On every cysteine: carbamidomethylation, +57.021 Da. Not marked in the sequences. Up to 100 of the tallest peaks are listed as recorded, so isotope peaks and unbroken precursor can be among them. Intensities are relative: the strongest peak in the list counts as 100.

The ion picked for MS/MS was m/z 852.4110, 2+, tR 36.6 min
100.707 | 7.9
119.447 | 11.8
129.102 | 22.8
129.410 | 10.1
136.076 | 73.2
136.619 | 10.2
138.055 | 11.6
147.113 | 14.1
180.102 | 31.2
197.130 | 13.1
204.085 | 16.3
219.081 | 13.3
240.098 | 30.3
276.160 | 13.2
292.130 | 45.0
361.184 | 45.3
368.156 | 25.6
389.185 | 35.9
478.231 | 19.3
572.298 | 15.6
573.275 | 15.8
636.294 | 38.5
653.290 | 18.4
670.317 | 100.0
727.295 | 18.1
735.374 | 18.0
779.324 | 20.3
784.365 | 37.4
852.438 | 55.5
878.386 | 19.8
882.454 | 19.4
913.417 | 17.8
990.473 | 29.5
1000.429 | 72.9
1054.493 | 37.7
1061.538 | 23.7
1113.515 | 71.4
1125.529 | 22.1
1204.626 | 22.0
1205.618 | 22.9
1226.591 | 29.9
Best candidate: SVYQLLSENPPDGER [99%]
Formula: C73H114N20O27 | Monoisotopic mass: 1702.8162 Da | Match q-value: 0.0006 | Protein's organism: Homo sapiens | Precursor neutral mass: 1702.807 Da
Peaks accounted for: 361.184 -> y3 +GER | 573.275 -> y5 +PD | 670.317 -> y6 +P | 784.365 -> y7 +N | 913.417 -> y8 +E | 1000.429 -> y9 +S | 1113.515 -> y10 +L | 1226.591 -> y11 +L | 478.231 -> b4 | 653.290 -> y6-NH3 | 292.130 -> internal YQ | 136.076 -> immonium Y

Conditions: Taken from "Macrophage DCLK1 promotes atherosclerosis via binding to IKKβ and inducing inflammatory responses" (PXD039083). The sample was obtained from Homo sapiens. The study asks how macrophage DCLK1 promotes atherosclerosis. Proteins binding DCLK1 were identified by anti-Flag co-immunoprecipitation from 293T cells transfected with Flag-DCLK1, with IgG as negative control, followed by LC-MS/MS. Recorded for this sample: strain: HEK293T; material: cell lysate immunoprecipitate; genotype: Flag-DCLK1 overexpression; extract: co-immunoprecipitation. Digestion was done with trypsin. How were the spectra acquired? On Q Exactive Plus, using HCD.